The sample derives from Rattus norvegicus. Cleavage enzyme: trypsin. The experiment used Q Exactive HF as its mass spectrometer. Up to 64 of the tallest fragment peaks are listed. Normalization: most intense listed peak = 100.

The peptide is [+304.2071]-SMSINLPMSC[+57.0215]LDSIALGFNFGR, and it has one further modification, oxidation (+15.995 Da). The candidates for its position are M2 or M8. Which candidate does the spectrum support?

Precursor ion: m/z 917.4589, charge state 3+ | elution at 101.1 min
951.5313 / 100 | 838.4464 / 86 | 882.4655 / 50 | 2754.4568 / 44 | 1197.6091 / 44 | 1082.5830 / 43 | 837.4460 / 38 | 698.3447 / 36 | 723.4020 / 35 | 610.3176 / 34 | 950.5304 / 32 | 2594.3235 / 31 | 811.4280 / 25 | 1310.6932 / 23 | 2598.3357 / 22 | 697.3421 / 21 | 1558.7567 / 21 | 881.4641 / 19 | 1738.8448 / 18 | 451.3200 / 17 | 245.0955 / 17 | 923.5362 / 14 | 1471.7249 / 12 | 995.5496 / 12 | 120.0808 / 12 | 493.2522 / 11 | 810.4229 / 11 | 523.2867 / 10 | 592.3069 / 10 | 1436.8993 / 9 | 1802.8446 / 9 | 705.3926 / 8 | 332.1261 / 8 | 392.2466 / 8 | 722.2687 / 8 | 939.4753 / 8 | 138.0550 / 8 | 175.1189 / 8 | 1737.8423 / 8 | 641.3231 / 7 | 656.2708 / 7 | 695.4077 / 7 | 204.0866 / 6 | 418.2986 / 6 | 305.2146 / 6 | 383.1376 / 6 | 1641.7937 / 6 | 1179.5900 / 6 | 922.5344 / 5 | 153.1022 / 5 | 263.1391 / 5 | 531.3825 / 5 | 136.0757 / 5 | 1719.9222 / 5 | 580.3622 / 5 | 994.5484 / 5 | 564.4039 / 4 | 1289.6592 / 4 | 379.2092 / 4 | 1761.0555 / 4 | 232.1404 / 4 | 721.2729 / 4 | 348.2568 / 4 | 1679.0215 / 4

Modification at M8 explains b3 at 610.3176, b4 at 723.4020 and b5 at 837.4460; modification at M2 does not. The position is M8, as in [+304.2071]-SMSINLPM[+15.9949]SC[+57.0215]LDSIALGFNFGR.

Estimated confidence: 99%
Fragment matches:
m/z 175.12: y1
m/z 232.14: y2
m/z 379.21: y3
m/z 493.25: y4
m/z 697.34: y6
m/z 810.42: y7
m/z 881.46: y8
m/z 994.55: y9
m/z 392.25: b1
m/z 523.29: b2
m/z 610.32: b3
m/z 723.40: b4
m/z 837.45: b5
m/z 950.53: b6
m/z 1179.59: y11-NH3
m/z 592.31: b3-H2O
m/z 705.39: b4-H2O
m/z 695.41: a4
m/z 922.53: a6
m/z 332.13: int(PM[+15.9949]S)
m/z 120.08: immonium F
m/z 305.21: whole tag